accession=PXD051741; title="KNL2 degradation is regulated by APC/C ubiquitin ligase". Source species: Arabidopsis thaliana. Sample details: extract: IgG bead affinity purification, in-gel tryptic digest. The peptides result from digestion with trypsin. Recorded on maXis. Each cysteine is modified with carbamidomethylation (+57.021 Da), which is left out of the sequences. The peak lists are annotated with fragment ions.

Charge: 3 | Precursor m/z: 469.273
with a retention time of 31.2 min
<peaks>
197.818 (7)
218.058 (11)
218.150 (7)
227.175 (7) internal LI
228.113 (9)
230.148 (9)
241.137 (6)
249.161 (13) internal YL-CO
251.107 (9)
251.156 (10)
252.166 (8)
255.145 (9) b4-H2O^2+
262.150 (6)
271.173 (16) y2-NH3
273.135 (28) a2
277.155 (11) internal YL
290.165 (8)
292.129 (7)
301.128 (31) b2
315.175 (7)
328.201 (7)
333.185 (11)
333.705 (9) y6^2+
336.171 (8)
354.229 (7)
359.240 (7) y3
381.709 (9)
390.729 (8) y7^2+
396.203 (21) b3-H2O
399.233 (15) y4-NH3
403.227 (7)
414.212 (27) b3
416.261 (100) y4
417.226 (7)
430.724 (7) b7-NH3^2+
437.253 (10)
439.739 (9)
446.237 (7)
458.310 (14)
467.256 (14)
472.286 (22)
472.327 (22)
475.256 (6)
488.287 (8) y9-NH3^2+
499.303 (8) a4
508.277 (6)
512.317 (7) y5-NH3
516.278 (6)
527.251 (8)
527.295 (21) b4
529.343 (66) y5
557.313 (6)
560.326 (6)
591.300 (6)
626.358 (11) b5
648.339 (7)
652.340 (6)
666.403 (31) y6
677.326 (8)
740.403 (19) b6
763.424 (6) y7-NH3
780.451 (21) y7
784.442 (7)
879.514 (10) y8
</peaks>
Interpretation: HYLIVNHIGALR
How sure: 99%
Formula: C65H104N20O15
Matched intensity: 61%
Cleavages seen: 8 of 11
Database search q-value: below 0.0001
Measured neutral mass: 1404.797 Da